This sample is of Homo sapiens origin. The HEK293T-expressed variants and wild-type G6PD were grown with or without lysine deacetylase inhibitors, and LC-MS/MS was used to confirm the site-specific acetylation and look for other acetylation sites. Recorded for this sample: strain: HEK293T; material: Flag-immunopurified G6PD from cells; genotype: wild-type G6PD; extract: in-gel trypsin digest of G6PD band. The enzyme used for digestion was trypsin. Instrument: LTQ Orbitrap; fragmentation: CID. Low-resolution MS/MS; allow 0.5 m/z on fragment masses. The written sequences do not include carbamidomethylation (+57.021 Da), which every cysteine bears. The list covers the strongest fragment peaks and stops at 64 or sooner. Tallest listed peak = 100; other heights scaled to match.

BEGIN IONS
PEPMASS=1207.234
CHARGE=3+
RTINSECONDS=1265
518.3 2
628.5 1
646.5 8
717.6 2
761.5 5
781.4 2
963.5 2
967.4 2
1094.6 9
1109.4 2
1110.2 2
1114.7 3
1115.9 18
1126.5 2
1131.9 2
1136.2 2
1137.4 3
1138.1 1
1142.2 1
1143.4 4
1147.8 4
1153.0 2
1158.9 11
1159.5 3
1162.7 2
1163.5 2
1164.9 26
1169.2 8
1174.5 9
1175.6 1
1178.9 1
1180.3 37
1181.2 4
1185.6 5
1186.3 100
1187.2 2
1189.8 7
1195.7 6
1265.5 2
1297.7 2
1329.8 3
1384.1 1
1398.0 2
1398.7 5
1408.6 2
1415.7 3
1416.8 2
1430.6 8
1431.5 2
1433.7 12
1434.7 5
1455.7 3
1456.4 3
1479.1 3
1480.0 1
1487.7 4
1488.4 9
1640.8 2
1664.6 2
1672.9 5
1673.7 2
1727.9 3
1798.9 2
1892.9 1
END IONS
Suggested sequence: DVM(ox)QNHLLQM(ox)LCLVAMEKPASTNSDDVRDEK
Certainty: 0.85
PTMs: oxidation on M3 and oxidation on M10 | Source protein: Glucose-6-phosphate 1-dehydrogenase (G6PD, P11413) | Location: 258-288 | Taxon: Homo sapiens | Observed mass: 3618.680 Da | Order not shown by the fragments: D1-M10, L11-V14, A15-K18, P19-N23, S24-D25, V27-D29
Peak assignments: 1115.9: b29+++; 1433.7: y13; 1158.9: b30+++; 646.5: y5; 1189.8: y21++; 1434.7: y13 iso1; 761.5: y6; 1727.9: b14; 1415.7: y13-H2O; 963.5: y8; 1416.8: y13-H2O iso1; 1892.9: y17